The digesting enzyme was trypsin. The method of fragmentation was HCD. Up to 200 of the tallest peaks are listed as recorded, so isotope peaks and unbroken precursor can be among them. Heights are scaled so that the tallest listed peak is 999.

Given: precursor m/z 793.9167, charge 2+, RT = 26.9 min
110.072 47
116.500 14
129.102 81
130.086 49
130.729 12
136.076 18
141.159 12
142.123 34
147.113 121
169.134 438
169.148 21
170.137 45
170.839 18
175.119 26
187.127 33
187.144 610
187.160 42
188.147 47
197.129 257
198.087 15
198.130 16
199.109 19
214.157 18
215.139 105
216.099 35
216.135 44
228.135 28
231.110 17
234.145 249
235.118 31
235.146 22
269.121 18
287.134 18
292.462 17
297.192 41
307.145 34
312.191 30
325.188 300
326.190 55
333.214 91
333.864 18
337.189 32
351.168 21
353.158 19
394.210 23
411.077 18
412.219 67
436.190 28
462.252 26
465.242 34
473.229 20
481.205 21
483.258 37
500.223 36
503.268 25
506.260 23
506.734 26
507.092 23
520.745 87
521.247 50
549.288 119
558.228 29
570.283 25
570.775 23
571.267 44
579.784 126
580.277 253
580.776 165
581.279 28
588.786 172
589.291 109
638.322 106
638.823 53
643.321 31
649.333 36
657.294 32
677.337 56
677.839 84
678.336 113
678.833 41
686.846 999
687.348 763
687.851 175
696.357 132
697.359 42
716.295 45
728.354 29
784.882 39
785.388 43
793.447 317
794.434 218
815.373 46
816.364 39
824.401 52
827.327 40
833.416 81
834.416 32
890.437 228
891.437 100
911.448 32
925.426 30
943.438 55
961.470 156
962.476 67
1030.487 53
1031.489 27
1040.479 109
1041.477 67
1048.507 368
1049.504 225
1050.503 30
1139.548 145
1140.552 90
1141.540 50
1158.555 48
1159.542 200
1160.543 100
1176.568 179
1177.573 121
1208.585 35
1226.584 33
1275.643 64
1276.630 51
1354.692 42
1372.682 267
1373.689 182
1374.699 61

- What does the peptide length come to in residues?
  The peptide has 15 residues.

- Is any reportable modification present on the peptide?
  No, none to report.

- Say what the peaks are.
  686.846 y(13)^2, 687.348 y(13)^2 iso1, 187.144 a(2), 1048.507 y(10), 325.188 internal-PVQ, 1372.682 y(13), 197.129 b(2)-H2O, 580.277 y(11)-NH3^2, 234.145 y(2), 890.437 y(8), 1049.504 y(10) iso1, 1159.542 y(11)-NH3, 1373.689 y(13) iso1, 1176.568 y(11), 687.851 y(13)^2 iso2, 588.786 y(11)^2, 580.776 y(11)-NH3^2 iso1, 961.470 y(9), 696.357 y(6), 579.784 y(11)-H2O^2, 1177.573 y(11) iso1, 147.113 y(1), 549.288 y(5), 678.336 y(13)-H2O^2 iso1, 589.291 y(11)^2 iso1, 638.322 y(12)^2, 215.139 b(2), 1160.543 y(11)-NH3 iso1, 891.437 y(8) iso1, 333.214 y(3), 677.839 y(13)-H2O^2, 129.102 y(1)-H2O, 833.416 y(7), 412.219 internal-PVQS, 962.476 y(9) iso1, 1275.643 y(12), 1374.699 y(13) iso2, 677.337 b(13)^2, 326.190 internal-PVQ iso1, 638.823 y(12)^2 iso1, 1030.487 y(10)-H2O, 130.086 y(1)-NH3, 1158.555 y(11)-H2O, 110.072 H immonium, 188.147 a(2) iso1, 216.135 y(2)-H2O, 697.359 y(6) iso1, 1354.692 y(13)-H2O, 678.833 y(13)-H2O^2 iso2, 483.258 internal-PVQSA, 216.099 internal-QS, 834.416 y(7) iso1, 312.191 b(3), 1050.503 y(10) iso2, 581.279 y(11)-NH3^2 iso2, 228.135 internal-VQ, 1031.489 y(10)-H2O iso1, 462.252 y(4), 353.158 internal-SAGH, 287.134 internal-QSA, 198.130 b(2)-H2O iso1, 198.087 internal-QS-H2O

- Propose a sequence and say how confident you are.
  TIPVQSAGHFSEVSK [confident]